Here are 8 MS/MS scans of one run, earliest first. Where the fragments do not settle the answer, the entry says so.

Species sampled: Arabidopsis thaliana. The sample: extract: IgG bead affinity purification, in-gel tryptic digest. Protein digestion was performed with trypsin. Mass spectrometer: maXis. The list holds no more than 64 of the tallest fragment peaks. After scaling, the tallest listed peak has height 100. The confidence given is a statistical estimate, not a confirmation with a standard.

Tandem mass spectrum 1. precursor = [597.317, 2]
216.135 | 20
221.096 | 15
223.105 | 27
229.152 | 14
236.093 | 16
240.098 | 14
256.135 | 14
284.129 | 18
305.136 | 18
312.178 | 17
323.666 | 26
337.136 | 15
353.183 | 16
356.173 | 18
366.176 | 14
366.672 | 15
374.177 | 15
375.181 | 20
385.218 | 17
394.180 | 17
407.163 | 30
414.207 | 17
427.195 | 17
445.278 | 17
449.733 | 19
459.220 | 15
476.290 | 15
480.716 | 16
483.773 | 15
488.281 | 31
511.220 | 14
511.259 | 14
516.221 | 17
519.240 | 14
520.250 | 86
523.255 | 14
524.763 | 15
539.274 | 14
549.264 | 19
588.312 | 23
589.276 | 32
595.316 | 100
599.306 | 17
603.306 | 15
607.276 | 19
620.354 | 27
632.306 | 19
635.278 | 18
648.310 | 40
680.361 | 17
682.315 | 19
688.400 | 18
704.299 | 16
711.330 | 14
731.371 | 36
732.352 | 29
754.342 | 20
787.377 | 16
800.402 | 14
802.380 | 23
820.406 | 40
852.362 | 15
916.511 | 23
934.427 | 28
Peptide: [Delta:H(2)C(2)]-HNEIQTANIK, probable, 85% / something unlisted, outside chance, 15%
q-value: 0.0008
Assigned peaks: 366.176 [b6-H2O++] | 366.672 [b6-NH3++] | 375.181 [b6++] | 407.163 [b3+] | 445.278 [y4+] | 520.250 [b4+] | 588.312 [prec-H2O++] | 648.310 [b5+] | 802.380 [b7-H2O+] | 820.406 [b7+] | 916.511 [y8+] | 934.427 [b8+]

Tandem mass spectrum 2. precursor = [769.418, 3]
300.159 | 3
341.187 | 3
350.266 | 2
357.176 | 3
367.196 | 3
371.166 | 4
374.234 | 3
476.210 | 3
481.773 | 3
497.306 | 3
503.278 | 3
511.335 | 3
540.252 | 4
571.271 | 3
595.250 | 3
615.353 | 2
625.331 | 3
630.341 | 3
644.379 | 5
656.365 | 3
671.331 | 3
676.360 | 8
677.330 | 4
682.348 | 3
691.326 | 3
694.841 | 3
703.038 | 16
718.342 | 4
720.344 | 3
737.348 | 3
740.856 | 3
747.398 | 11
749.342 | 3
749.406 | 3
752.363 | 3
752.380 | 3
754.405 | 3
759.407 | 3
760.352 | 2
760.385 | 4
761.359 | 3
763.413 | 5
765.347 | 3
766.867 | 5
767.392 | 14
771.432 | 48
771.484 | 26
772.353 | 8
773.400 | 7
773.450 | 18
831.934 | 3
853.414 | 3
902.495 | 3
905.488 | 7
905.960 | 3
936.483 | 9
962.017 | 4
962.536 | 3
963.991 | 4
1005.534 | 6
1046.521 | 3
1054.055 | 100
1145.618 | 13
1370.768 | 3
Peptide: AKPSLFEYPKPTTVATANTAAK, probable, 90%
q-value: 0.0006
Assigned peaks: 367.196 [b4-NH3+] | 497.306 [b5+] | 644.379 [b6+] | 676.360 [y7+] | 703.038 [y20+++] | 737.348 [int. PSLFEY] | 747.398 [y8+] | 763.413 [prec-H2O+++] | 771.432 [b14-H2O++] | 831.934 [y16++] | 905.488 [y17++] | 936.483 [b8+] | 962.017 [y18++] | 1005.534 [y19++] | 1054.055 [y20++] | 1145.618 [y12+] | 1370.768 [y14+]

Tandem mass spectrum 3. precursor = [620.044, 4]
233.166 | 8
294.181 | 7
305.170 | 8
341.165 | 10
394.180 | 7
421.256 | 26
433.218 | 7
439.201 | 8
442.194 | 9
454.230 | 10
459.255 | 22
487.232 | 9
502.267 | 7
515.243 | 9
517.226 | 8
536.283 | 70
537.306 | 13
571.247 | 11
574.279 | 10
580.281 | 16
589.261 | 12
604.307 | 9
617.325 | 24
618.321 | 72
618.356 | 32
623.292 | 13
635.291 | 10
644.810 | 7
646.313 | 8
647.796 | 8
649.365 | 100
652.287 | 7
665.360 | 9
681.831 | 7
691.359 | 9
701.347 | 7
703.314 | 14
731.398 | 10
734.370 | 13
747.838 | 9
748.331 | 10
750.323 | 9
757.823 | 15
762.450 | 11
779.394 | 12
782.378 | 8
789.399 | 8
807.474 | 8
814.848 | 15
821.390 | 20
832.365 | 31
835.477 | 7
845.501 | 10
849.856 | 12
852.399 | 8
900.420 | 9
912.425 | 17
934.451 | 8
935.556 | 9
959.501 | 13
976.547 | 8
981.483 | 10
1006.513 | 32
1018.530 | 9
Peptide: SQNHLTN[Deamidated]GDKTDSDNSLIDVFR, uncertain, 55% / SQNHLTNGDKTDSDN[Deamidated]SLIDVFR, outside chance, 5% / something unlisted, uncertain, 40%
The fragments leave the site open.
Assigned peaks for the leading candidate: 341.165 [b6++] | 421.256 [y3+] | 536.283 [y4+] | 580.281 [b5+] | 647.796 [b12-H2O++] | 649.365 [y5+] | 757.823 [b14++] | 762.450 [y6+] | 814.848 [b15++] | 849.856 [b16-NH3++]

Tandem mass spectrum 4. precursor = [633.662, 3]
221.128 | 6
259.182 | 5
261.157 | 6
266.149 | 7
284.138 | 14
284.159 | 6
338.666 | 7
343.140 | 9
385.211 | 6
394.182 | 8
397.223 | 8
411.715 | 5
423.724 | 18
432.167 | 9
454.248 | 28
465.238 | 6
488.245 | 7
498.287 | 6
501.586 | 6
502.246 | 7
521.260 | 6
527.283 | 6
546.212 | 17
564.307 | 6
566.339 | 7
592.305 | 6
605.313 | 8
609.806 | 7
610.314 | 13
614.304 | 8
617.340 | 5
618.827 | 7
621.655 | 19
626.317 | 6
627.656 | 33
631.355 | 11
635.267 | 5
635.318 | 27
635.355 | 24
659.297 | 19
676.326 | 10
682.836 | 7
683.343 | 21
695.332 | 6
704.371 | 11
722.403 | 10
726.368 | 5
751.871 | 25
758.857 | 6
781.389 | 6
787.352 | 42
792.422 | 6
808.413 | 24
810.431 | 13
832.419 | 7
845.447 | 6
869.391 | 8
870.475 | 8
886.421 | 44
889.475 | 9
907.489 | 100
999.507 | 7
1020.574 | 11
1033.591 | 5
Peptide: [Acetyl]-QLLHFAVSDVSDDVRR, outside chance, 30% / something unlisted, favoured, 70%
Assigned peaks: 266.149 [b2-H2O+] | 284.159 [b2+] | 423.724 [y7++] | 501.586 [y13+++] | 609.806 [y11++] | 627.656 [prec-H2O+++] | 683.343 [y12++] | 751.871 [y13++] | 808.413 [y14++]

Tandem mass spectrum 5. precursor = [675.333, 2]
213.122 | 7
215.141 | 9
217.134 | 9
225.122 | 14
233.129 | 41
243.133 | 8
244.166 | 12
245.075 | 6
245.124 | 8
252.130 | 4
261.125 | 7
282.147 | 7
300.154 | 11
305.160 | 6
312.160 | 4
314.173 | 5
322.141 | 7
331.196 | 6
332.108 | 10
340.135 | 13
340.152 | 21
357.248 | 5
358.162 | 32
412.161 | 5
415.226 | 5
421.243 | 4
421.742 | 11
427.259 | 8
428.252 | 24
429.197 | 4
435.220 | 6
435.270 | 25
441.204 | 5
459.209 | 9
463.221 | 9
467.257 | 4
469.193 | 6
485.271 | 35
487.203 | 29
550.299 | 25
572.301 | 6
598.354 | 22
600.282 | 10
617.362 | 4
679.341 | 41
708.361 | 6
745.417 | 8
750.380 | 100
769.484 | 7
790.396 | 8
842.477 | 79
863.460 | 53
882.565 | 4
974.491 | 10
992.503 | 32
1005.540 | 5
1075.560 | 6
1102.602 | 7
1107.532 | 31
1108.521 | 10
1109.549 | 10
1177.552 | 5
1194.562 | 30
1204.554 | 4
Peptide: [Acetyl]-LSDELAEDLFR, probable, 85% / something unlisted, outside chance, 15%
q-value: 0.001
Assigned peaks: 215.141 [a2+] | 225.122 [b2-H2O+] | 243.133 [b2+] | 245.075 [int. DE] | 305.160 [y2-NH3+] | 314.173 [int. ELA] | 332.108 [int. SDE] | 340.152 [b3-H2O+] | 358.162 [b3+] | 429.197 [int. DELA] | 435.270 [y3+] | 459.209 [a4+] | 469.193 [b4-H2O+] | 487.203 [b4+] | 550.299 [y4+] | 600.282 [b5+] | 679.341 [y5+] | 750.380 [y6+] | 863.460 [y7+] | 974.491 [y8-H2O+] | 992.503 [y8+] | 1107.532 [y9+] | 1194.562 [y10+]

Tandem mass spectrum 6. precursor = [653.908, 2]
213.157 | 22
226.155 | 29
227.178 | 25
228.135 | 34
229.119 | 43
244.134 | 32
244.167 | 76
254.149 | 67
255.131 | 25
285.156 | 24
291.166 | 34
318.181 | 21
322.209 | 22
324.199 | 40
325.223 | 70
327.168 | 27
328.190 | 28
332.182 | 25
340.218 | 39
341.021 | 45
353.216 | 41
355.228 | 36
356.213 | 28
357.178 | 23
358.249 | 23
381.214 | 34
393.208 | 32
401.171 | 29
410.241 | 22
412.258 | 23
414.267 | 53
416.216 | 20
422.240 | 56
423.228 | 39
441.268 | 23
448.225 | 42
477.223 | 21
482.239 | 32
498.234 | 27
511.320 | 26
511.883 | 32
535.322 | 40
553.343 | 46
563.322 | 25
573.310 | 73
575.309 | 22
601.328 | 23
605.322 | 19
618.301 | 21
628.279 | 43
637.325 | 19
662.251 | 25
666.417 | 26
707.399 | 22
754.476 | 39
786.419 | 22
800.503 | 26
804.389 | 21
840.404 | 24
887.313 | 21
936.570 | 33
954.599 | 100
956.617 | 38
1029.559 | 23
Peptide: [Delta:H(2)C(2)]-GGLVSILNLGLPK, probable, 85% / something unlisted, outside chance, 15%
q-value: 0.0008
Assigned peaks: 226.155 [a3+] | 244.167 [y2+] | 254.149 [b3+] | 285.156 [int. NLG] | 325.223 [a4+] | 340.218 [y3-NH3+] | 353.216 [b4+] | 414.267 [y4+] | 422.240 [b5-H2O+] | 535.322 [b6-H2O+] | 553.343 [b6+] | 666.417 [b7+] | 754.476 [y7+] | 936.570 [y9-H2O+] | 954.599 [y9+]

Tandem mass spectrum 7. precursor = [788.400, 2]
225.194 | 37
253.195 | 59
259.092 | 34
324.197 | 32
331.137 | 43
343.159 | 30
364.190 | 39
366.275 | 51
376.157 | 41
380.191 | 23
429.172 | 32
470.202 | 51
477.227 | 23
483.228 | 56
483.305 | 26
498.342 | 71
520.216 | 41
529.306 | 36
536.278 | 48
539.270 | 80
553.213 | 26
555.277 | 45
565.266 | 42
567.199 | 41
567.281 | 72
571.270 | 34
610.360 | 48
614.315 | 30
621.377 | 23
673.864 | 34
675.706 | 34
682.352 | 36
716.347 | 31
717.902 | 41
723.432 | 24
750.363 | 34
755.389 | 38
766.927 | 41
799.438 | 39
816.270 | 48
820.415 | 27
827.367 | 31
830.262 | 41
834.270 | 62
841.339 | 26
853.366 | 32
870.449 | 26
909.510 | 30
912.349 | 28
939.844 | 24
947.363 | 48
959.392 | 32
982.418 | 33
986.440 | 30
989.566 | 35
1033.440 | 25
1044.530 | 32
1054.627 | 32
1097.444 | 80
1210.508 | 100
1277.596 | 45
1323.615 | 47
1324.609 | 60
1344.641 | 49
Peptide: [Delta:H(2)C(2)]-LLILDESDEM[Oxidation]LSR, uncertain, 40% / something unlisted, uncertain, 60%
Assigned peaks: 225.194 [a2+] | 253.195 [b2+] | 366.275 [b3+] | 723.432 [b6+] | 853.366 [y7+] | 982.418 [y8+] | 1033.440 [y9-CH4SO+] | 1097.444 [y9+] | 1210.508 [y10+] | 1323.615 [y11+] | 1324.609 [y11+ isotope]

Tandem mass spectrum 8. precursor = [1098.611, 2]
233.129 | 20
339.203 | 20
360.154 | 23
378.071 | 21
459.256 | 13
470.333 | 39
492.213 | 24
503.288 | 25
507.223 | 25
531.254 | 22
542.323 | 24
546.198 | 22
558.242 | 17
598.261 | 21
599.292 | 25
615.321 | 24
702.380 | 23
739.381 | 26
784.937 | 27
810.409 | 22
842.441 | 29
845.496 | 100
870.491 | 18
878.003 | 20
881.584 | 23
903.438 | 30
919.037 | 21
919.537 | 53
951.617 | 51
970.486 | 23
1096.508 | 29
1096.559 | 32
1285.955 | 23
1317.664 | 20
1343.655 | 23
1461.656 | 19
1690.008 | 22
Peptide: [Delta:H(2)C(2)]-EGFFPWIDQVAPTLVPLLK, outside chance, 35% / something unlisted, favoured, 65%
Assigned peaks: 360.154 [b3+] | 470.333 [y4+] | 507.223 [b4+] | 845.496 [y15++] | 903.438 [b7+] | 919.037 [y16++] | 951.617 [y9+] | 1690.008 [y15+]